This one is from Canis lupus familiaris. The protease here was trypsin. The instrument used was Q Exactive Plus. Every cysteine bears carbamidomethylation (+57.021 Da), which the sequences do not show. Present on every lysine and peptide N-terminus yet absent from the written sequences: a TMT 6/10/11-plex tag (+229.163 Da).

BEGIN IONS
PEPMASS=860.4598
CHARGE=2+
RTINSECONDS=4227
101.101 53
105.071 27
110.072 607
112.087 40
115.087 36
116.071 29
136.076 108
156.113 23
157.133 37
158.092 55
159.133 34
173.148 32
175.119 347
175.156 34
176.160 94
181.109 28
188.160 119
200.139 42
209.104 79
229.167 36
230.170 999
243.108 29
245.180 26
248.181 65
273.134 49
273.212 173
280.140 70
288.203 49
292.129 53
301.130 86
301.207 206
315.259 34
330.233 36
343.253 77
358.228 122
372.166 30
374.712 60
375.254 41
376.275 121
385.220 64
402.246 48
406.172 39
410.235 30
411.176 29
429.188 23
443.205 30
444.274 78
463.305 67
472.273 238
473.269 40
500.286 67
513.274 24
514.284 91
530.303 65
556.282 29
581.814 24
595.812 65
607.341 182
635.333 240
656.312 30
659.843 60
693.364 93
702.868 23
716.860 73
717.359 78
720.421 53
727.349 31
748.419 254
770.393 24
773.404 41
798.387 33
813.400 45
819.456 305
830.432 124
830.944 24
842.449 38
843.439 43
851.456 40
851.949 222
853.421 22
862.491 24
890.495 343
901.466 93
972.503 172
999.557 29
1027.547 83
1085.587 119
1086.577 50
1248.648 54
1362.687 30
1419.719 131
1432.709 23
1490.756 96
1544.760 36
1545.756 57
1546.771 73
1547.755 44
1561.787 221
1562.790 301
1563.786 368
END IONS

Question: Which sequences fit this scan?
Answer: AGNYLAAHYQNLR (secure, 99%)

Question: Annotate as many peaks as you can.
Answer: 175.119 [y_1 +R], 288.203 [y_2 +L], 402.246 [y_3 +N], 530.303 [y_4 +Q], 693.364 [y_5 +Y], 830.432 [y_6 +H], 901.466 [y_7 +A], 972.503 [y_8 +A], 1085.587 [y_9 +L], 1248.648 [y_10 +Y], 1362.687 [y_11 +N], 1419.719 [y_12 +G], 301.207 [b_1 +A], 358.228 [b_2 +G], 472.273 [b_3 +N], 635.333 [b_4 +Y], 748.419 [b_5 +L], 819.456 [b_6 +A], 890.495 [b_7 +A], 1027.547 [b_8 +H], 514.284 [b_8^2+], 595.812 [b_9^2+ +Y], 659.843 [b_10^2+ +Q], 1432.709 [b_11 +N], 716.860 [b_11^2+], 773.404 [b_12^2+ +L], 158.092 [y_1-17], 385.220 [y_3-17], 513.274 [y_4-17], 813.400 [y_6-17], 273.212 [a_1], 330.233 [a_2], 444.274 [a_3], 607.341 [a_4], 720.421 [a_5], 999.557 [a_8], 851.456 [parent-18^2+], 851.949 [parent-17^2+], 181.109 [int. AH-28], 209.104 [int. AH], 243.108 [int. QN], 273.134 [int. HY-28], 280.140 [int. AAH], 292.129 [int. YQ], 301.130 [int. HY], 372.166 [int. AHY], 406.172 [int. YQN], 429.188 [int. HYQ], 443.205 [int. AAHY], 110.072 [H immonium], 112.087 [R-17 immonium], 136.076 [Y immonium], 230.170 [whole tag], 717.359 [b_11^2+ isotope]